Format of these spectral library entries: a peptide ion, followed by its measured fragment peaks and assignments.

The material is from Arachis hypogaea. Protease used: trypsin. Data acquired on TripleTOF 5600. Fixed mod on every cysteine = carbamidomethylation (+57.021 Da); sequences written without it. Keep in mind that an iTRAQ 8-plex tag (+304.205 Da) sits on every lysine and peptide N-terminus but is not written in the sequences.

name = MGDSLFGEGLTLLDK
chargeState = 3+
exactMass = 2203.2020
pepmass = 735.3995
136.075 / 16
143.109 / 8
145.103 / 15
147.109 / 8
163.110 / 8
183.150 / 9
187.069 / 10
187.147 / 10
197.129 / 9
201.185 / 31
203.181 / 13
219.186 / 15
219.199 / 16
255.091 / 25
257.088 / 12
257.102 / 8
259.093 / 100
287.136 / 9
305.207 / 18
323.231 / 7
328.145 / 7
340.183 / 6
341.143 / 6
346.220 / 6
359.236 / 6
365.195 / 8
368.178 / 6
372.178 / 17
373.168 / 10
393.218 / 6
418.279 / 6
418.297 / 9
436.247 / 16 b1
451.318 / 50 y1
517.355 / 6
532.336 / 6 y7²⁺
533.242 / 6
544.235 / 6
564.383 / 10
564.412 / 6
566.328 / 14
566.347 / 9 y2
566.362 / 8
608.294 / 15 b3
635.433 / 16
679.407 / 15
679.433 / 25 y3
695.326 / 10 b4
695.355 / 12
716.321 / 8
781.410 / 7
790.399 / 9 b5-H2O
792.508 / 9 y4
808.392 / 8
808.426 / 26 b5
845.588 / 7
955.467 / 15
955.495 / 18 b6
1012.490 / 6
1012.523 / 6 b7
1113.568 / 6
1141.569 / 9 b8
1198.547 / 6
1198.612 / 7
//
Match probability: 0.99

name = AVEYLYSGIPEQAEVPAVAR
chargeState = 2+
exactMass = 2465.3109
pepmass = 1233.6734
143.098 / 13
145.105 / 17
175.118 / 24 y1
201.186 / 14
203.182 / 13
305.208 / 16
348.253 / 13 a1
355.161 / 24 PEQ internal
376.237 / 58
376.255 / 48 b1
419.241 / 14
419.264 / 14
475.316 / 32 b2
475.333 / 19
496.286 / 18 y5-NH3
513.308 / 68 y5
532.334 / 24
604.355 / 62 b3
612.372 / 33 y6
645.403 / 21
645.445 / 16
739.423 / 18 a4
741.427 / 13 y7
758.510 / 18
767.391 / 21
767.417 / 35 b4
767.444 / 37
812.473 / 17 y8
852.518 / 16
880.484 / 48
880.507 / 42 b5
880.534 / 42
940.512 / 27 y9
940.559 / 13
1003.512 / 18
1015.555 / 18
1015.597 / 20
1037.128 / 19
1037.613 / 26
1043.547 / 13
1043.581 / 21 b6
1043.609 / 13
1130.602 / 14 b7
1166.592 / 97
1166.631 / 100 y11
1169.612 / 26 b8-H2O
1187.602 / 27
1187.623 / 23 b8
1187.671 / 14
1217.587 / 13
1224.628 / 13
1225.165 / 18 parent-NH3²⁺
1272.714 / 13 a9
1300.647 / 13
1300.672 / 14
1300.705 / 42 b9
1300.742 / 29
1336.708 / 32 y13
1336.754 / 13
1377.774 / 14
1423.688 / 13
1423.770 / 36 y14
1428.759 / 16
2073.146 / 60
//
Match probability: 0.99

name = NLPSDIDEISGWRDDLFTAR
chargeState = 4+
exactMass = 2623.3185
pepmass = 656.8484
136.076 / 15
141.102 / 9
143.104 / 12
145.098 / 9
145.109 / 14
147.111 / 8
159.093 / 14 immonium W
162.094 / 9
175.117 / 22 y1
201.125 / 11
201.180 / 23
203.184 / 12
213.095 / 12
217.081 / 13
219.193 / 23
221.195 / 10
229.124 / 15
245.079 / 12
255.084 / 12
259.095 / 21
282.109 / 17 PSD-H2O internal
288.113 / 9
300.122 / 23 PSD internal
305.212 / 8 cleaved tag
326.171 / 18
391.263 / 13 a1
419.256 / 100 b1
420.236 / 13
441.178 / 9
451.319 / 44
491.270 / 50
491.288 / 10
504.331 / 15
504.354 / 17 a2
532.320 / 16
532.341 / 26 b2
532.360 / 10
598.389 / 21
604.356 / 40
604.371 / 9
607.363 / 25 y5
685.410 / 33
685.440 / 21
717.433 / 15
717.464 / 9
722.390 / 12 y6
798.482 / 10
831.428 / 13
831.461 / 24 b5
831.497 / 12
837.432 / 10 y7
840.894 / 16 y14²⁺
928.507 / 10
945.507 / 10
946.541 / 18
954.958 / 9 y16²⁺
998.488 / 11 y17²⁺
1157.618 / 10
1323.653 / 11 y11
1436.745 / 12 y12
1565.761 / 15 y13
1565.834 / 9
1681.824 / 11
2093.022 / 14 y18
//
Match probability: 0.99

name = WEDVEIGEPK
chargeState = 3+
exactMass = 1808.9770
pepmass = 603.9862
102.055 / 8 immonium E
110.072 / 4
130.065 / 5
139.087 / 4
141.091 / 4
141.101 / 5
143.102 / 14
145.099 / 6
145.108 / 12
147.111 / 7
149.117 / 4
163.112 / 4
170.046 / 5
171.113 / 6 IG internal
175.120 / 4
187.073 / 11 GE internal
187.108 / 6
197.130 / 4
201.108 / 6
201.182 / 36
203.185 / 12
205.191 / 9
215.121 / 7
215.142 / 4
219.193 / 29
221.193 / 5
221.203 / 4
223.202 / 6
225.124 / 4
227.104 / 4 EP internal
229.118 / 9 VE internal
233.131 / 5
245.077 / 4 ED internal
284.181 / 5
305.210 / 20
376.246 / 4
451.319 / 46 y1
463.287 / 5
463.304 / 5
491.290 / 23 b1
517.175 / 6
530.357 / 4 y2-H2O
548.369 / 26
548.371 / 100 y2
620.323 / 15
620.349 / 9
734.414 / 6
734.432 / 10 y4
734.453 / 6
735.361 / 95 b3
736.350 / 12
736.387 / 8
806.444 / 4
834.420 / 26 b4
834.449 / 16
835.402 / 4
935.452 / 5
935.486 / 5
963.473 / 62 b5
963.513 / 10
964.462 / 11
964.490 / 13
1133.579 / 4 b7
1206.736 / 9
//
Match probability: 0.99